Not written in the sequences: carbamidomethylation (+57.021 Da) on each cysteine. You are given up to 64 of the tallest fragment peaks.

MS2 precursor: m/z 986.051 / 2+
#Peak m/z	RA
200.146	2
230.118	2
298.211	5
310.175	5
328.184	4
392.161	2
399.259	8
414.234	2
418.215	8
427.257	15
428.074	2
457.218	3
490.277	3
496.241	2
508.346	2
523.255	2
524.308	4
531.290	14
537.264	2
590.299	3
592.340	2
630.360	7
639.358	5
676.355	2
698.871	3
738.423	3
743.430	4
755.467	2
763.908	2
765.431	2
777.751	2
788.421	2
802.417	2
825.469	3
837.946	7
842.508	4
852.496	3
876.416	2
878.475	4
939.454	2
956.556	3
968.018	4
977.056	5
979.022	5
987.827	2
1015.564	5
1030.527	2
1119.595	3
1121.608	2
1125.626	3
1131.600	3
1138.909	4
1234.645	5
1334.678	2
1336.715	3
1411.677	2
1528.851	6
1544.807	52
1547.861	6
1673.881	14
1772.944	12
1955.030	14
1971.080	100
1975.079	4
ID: VVVEPLTNYNVLVLDQR
Probability correct: 99%
PTMs: none
Molecular formula: C89H147N23O27
Calculated mass: 1970.0837 Da
Bond coverage: 10 of 16
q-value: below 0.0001
Protein: Carbohydrate family 9 binding domain-like (SAMN05444388_101140, A0A1M5FWE4)
Location: 386-402
Neutral mass: 1970.087 Da
Residues the ladder does not order: L6-N8, L14-R17
Peak identities: 298.211 (b3); 310.175 (internal VVE-H2O); 328.184 (internal VVE); 399.259 (a4); 427.257 (b4); 524.308 (b5); 531.290 (y4); 630.360 (y5); 743.430 (y6); 763.908 (y13-H2O++); 825.469 (y7-NH3); 842.508 (y7); 852.496 (b8); 878.475 (y15-NH3++); 956.556 (y8); 977.056 (p-H2O++); 1015.564 (b9); 1119.595 (y9); 1673.881 (y14); 1772.944 (y15); 1971.080 (p)

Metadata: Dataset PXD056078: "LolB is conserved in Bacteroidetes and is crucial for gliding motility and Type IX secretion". This one is from Flavobacterium johnsoniae. Protein cleavage by trypsin. The instrument used was timsTOF Pro.